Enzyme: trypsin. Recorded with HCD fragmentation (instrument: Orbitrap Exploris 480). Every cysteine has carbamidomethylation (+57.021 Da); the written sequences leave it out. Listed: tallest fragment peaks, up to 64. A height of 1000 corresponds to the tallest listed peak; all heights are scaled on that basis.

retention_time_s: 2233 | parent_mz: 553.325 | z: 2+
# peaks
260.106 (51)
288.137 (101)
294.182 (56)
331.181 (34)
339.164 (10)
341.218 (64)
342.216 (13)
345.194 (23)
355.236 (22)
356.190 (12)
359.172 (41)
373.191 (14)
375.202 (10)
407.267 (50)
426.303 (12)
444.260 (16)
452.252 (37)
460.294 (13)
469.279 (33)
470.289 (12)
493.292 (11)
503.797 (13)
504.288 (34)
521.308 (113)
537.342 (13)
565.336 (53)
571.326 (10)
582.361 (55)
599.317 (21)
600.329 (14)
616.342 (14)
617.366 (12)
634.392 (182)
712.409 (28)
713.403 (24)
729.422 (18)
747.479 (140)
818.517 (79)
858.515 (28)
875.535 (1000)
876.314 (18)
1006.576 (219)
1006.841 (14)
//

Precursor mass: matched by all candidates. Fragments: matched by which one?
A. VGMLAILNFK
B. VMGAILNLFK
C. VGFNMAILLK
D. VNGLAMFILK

Chosen: B (VMGAILNLFK). The number of matched b and y ions is 7 for A, 11 for B, 2 for C and 2 for D.

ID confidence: 0.99
Annotation: 260.11 (MGA internal) | 288.14 (b3) | 294.18 (y2) | 331.18 (a4) | 341.22 (ILN internal) | 355.24 (GAIL internal) | 359.17 (b4) | 373.19 (MGAI internal) | 375.20 (NLF internal) | 407.27 (y3) | 503.80 (y9(2+)) | 504.29 (y4-17) | 521.31 (y4) | 617.37 (y5-17) | 634.39 (y5) | 747.48 (y6) | 818.52 (y7) | 858.52 (y8-17) | 875.54 (y8) | 1006.58 (y9)